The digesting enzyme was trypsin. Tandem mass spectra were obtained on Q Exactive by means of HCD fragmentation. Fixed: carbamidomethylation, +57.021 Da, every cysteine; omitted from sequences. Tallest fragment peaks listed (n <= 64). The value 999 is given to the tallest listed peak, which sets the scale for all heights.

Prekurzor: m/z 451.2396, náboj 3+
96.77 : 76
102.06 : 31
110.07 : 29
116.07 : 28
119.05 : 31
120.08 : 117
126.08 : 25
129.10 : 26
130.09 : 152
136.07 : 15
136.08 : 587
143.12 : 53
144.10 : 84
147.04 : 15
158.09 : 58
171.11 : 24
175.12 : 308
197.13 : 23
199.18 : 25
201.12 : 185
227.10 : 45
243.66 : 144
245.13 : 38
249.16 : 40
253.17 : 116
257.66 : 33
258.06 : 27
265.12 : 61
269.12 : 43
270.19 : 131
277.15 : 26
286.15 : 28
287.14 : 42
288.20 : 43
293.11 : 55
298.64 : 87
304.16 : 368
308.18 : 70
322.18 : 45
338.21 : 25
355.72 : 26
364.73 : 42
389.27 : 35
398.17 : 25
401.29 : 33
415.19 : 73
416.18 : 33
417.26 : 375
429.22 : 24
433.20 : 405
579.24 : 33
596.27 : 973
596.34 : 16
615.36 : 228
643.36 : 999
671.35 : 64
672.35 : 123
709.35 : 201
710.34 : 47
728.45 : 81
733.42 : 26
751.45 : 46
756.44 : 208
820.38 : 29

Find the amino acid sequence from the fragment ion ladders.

With a charge of 3+, the precursor at m/z 451.2396 amounts to 1350.697 Da as a neutral molecule.

y ladder (C-terminus first), start = water + proton (19.018):
y1 175.12: +156.10 = R
y2 304.16: +129.04 = E
y3 433.20: +129.04 = E
y4 596.27: +163.07 = Y
y5 709.35: +113.08 = L/I
Subtract the last y ion from the whole peptide (MH+): 642.35 = a gap, left open

The b ions, taken from the N-terminus, build up from a proton (1.007):
b2 270.19: +269.18 = a gap that may be L/I + R (this step gives no order)
b3 417.26: +147.07 = F
b5 643.36: +226.10 = a gap that may be E + P (this step gives no order)
b6 756.44: +113.08 = L/I

So far the sequence reads [gap 269.18]F[gap 226.10]LYEER, with masses in place of the unread parts. Each L may be isoleucine.

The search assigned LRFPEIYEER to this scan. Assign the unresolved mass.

Gap 269.18 -> LR (269.185)
Gap 226.10 -> PE (226.095)
Whole peptide: calculated 1350.693 Da, measured 1350.697.

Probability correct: 99%
Annotated peaks:
E immonium 102.06
F immonium 120.08
Y immonium 136.08
y1-NH3 158.09
y1 175.12
internal PE 227.10
internal FP 245.13
internal IY-CO 249.16
b2-NH3 253.17
b4++ 257.66
internal YE-CO 265.12
b2 270.19
internal IY 277.15
y2-H2O 286.15
y2-NH3 287.14
internal YE 293.11
y4++ 298.64
y2 304.16
b5++ 322.18
a3 389.27
y3-H2O 415.19
y3-NH3 416.18
b3 417.26
y3 433.20
y4-NH3 579.24
y4 596.27
a5 615.36
b5 643.36
y5 709.35
a6 728.45
b6 756.44
y6-H2O 820.38